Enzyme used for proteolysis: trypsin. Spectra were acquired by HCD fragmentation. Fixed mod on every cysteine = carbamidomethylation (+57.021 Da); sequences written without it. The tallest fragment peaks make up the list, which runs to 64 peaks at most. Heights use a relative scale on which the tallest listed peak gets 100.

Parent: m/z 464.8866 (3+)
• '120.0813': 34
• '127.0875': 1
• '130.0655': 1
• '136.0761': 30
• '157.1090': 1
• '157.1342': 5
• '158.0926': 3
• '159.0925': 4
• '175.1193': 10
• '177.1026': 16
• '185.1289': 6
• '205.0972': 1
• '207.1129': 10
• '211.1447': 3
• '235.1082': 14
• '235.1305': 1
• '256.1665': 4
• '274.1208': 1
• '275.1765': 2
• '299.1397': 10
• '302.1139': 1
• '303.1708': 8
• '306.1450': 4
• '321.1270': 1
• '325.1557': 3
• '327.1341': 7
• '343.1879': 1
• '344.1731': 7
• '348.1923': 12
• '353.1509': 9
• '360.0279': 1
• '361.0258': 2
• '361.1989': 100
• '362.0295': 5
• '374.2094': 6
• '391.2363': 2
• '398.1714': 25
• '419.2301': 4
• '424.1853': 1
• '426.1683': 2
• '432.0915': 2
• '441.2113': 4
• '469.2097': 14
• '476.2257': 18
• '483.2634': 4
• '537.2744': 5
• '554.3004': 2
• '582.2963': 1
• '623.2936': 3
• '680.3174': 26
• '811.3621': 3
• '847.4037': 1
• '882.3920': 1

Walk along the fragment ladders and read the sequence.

Precursor m/z 464.8866, charge 3+, neutral mass 1391.638 Da.

Stepping through the y ions from the C-terminus, beginning from water plus a proton (19.018):
y1 175.1193: +156.1015 = R
y2 361.1989: +186.0796 = W
y3 476.2257: +115.0268 = D
y4 623.2936: +147.0679 = F
y5 680.3174: +57.0238 = G
y6 811.3621: +131.0447 = M
y7 882.3920: +71.0299 = A
Subtracting the last y ion from MH+: 510.25 = residues left unassigned

Series: b; read from: N-terminus; start: a proton (1.007):
b2 185.1289: +184.1216 = possibly A + L/I
b3 348.1923: +163.0634 = Y
b5 582.2963: +234.1040 = possibly A + Y, or F + S, or H + P

Given the precursor mass, the b ion at 348.1923 and the y ion at 882.3920 break bonds that are 163.07 apart: Y

The steps fix [184.1216 Da]YYAMGFDWR, where a mass stands for residues that they leave open.

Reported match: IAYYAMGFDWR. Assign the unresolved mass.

- IA: calculated 184.121, observed 184.1216
The peptide's calculated mass is 1391.633 Da.

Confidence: firm, 99%
Peak annotations: imm(F) = 120.0813 | imm(Y) = 136.0761 | y1-H2O = 157.1090 | a2 = 157.1342 | y1-NH3 = 158.0926 | imm(W) = 159.0925 | y1 = 175.1193 | internal GF-CO = 177.1026 | b2 = 185.1289 | internal GF = 205.0972 | internal AY-CO = 207.1129 | internal AY = 235.1082 | internal DW-CO = 274.1208 | internal YY-CO = 299.1397 | internal DW = 302.1139 | internal YY = 327.1341 | y2-H2O = 343.1879 | y2-NH3 = 344.1731 | b3 = 348.1923 | y2 = 361.1989 | internal AYY = 398.1714 | internal AYYA = 469.2097 | y3 = 476.2257 | a5 = 554.3004 | b5 = 582.2963 | y4 = 623.2936 | y5 = 680.3174 | y6 = 811.3621 | y7 = 882.3920